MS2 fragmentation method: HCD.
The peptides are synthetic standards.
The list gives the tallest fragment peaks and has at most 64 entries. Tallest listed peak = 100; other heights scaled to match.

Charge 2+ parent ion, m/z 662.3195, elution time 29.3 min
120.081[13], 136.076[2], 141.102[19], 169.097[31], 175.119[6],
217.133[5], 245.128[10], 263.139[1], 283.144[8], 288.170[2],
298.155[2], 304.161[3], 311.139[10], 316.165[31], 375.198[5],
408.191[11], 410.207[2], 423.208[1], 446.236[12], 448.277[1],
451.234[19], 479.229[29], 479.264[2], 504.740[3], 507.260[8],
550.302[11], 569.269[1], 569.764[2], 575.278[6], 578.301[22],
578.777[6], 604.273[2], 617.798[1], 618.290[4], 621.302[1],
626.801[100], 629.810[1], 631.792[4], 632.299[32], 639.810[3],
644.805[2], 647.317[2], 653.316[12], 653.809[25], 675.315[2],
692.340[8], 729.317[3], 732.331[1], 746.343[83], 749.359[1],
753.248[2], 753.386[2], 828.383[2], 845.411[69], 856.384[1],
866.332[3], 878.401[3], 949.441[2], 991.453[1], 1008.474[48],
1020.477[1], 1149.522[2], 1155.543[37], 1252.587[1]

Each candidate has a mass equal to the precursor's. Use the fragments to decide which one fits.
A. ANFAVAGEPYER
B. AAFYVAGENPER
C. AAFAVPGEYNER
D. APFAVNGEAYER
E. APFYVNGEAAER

E fits best.

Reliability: high
Ions assigned:
175.119	y1+
304.161	y2+
375.198	y3+
446.236	y4+
575.278	y5+
632.299	y6+
746.343	y7+
845.411	y8+
423.208	y8++
1008.474	y9+
504.740	y9++
1155.543	y10+
1252.587	y11+
626.801	y11++
169.097	b2+
316.165	b3+
479.229	b4+
578.301	b5+
692.340	b6+
749.359	b7+
878.401	b8+
949.441	b9+
1020.477	b10+
1149.522	b11+
729.317	y7-NH3+
828.383	y8-NH3+
991.453	y9-NH3+
569.269	y10-H2O++
569.764	y10-NH3++
617.798	y11-H2O++
618.290	y11-NH3++
298.155	b3-H2O+
675.315	b6-NH3+
732.331	b7-NH3+
141.102	a2+
288.170	a3+
451.234	a4+
550.302	a5+
653.316	parent-H2O++
653.809	parent-NH3++
217.133	int PF-CO
245.128	int PF
263.139	int YV
283.144	int FY-CO
311.139	int FY
408.191	int PFY
410.207	int FYV
507.260	int PFYV
621.302	int PFYVN
120.081	imm F
136.076	imm Y